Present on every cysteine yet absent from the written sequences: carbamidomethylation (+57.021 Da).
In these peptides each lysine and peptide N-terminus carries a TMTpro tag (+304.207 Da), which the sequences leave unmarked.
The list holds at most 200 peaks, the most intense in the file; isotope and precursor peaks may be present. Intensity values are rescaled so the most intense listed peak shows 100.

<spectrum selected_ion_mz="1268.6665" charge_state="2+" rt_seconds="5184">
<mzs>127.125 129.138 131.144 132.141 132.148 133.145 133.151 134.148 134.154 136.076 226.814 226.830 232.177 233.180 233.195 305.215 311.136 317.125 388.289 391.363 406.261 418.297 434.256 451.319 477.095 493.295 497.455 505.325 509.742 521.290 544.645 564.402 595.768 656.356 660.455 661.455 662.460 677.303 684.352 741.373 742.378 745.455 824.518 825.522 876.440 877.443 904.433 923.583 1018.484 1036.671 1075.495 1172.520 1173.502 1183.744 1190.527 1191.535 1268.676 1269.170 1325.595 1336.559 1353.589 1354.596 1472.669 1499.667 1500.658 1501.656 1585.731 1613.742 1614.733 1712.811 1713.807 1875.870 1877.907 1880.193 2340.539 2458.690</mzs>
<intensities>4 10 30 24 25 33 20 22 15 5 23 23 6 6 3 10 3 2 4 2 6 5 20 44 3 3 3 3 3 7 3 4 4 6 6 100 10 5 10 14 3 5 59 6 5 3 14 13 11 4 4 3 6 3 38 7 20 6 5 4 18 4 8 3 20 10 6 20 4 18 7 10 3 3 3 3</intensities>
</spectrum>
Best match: ESYGYNGDYFLVYPIK
Est. probability: 99%
Alternatives: n/a
Mods: only the fixed ones
Mass error: +0.1 ppm
Backbone bonds with an ion: 15 of 15
Order not shown by the fragments: none
Peak annotations: y1 = 451.319, y2 = 564.402, y3 = 661.455, y4 = 824.518, y5 = 923.583, y6 = 1036.671, y7 = 1183.744, b1 = 434.256, b2 = 521.290, b3 = 684.352, b4 = 741.373, b5 = 904.433, b6 = 1018.484, b7 = 1075.495, b8 = 1190.527, b9 = 1353.589, b10 = 1500.658, b11 = 1613.742, b12 = 1712.811, b13 = 1875.870, b8-H2O = 1172.520, b8-NH3 = 1173.502, b9-NH3 = 1336.559, a1 = 406.261, a2 = 493.295, a3 = 656.356, a5 = 876.440, a9 = 1325.595, a10 = 1472.669, int YF = 311.136, immonium Y = 136.076, whole tag = 305.215, tag reporter = 127.125, tag reporter = 129.138, tag reporter = 131.144, tag reporter = 132.141, tag reporter = 132.148, tag reporter = 133.145, tag reporter = 133.151, tag reporter = 134.148, tag reporter = 134.154, y3 M+1 = 662.460, b4 M+1 = 742.378, y4 M+1 = 825.522, a5 M+1 = 877.443, b8 M+1 = 1191.535, b9 M+1 = 1354.596, b10 M+1 = 1501.656, b11 M+1 = 1614.733, b12 M+1 = 1713.807

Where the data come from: Digestion protease: trypsin. The instrument used was Orbitrap Fusion Lumos.